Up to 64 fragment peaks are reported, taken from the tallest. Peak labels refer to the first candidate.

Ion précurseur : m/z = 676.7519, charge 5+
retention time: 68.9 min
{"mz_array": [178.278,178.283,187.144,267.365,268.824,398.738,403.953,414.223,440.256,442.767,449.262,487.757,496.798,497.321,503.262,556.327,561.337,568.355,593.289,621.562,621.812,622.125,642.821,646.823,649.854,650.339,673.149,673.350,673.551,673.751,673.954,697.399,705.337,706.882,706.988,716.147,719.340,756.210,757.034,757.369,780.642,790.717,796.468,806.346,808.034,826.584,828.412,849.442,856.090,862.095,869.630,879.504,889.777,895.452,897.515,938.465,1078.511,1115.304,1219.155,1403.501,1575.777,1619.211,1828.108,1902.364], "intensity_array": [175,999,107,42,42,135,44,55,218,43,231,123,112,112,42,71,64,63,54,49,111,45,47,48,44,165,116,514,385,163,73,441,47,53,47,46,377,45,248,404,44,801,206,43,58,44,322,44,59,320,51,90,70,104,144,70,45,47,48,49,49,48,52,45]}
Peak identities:
790.72: y20+++
673.35: precursor-NH3^5
697.40: b6
757.37: y19+++ isotope
673.55: precursor-NH3^5 isotope
719.34: y18+++
828.41: y21+++
862.10: y22+++
757.03: y19+++
449.26: b8++
440.26: b8-H2O++
796.47: b7
650.34: y11++
673.75: precursor-NH3^5 2nd isotope
897.52: b8
398.74: b7++
487.76: y8++
673.15: precursor-H2O^5
496.80: b9-H2O++
497.32: b4
879.50: b8-H2O
673.95: precursor-NH3^5 3rd isotope
556.33: b10++
561.34: y5
568.36: b5
414.22: y7++
706.88: y12++
1078.51: y18++
Candidate: RLNLAEVTLTLDNDDHFLPIDFHEVSVTR
Match confidence: fairly confident
Close rivals: none close
Modified residues: none | Calculated monoisotopic mass: 3378.7208 Da | Mass error: +0.7 ppm | Matched intensity: 67% | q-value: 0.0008 | Residues whose order the peaks leave open: R1-L4, D12-F17, P19-D21, H23-E24, V25-R29

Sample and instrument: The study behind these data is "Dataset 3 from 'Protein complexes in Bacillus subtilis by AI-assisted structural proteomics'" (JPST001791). Sample origin: Bacillus subtilis subsp. subtilis str. 168. The sample: strain: 168; material: cells, soluble proteome; treatment: in-cell crosslinking with DSSO; extract: crosslinked peptides enriched by cation exchange and size exclusion chromatography. The peptides result from digestion with trypsin. Instrument used: Orbitrap Fusion Lumos.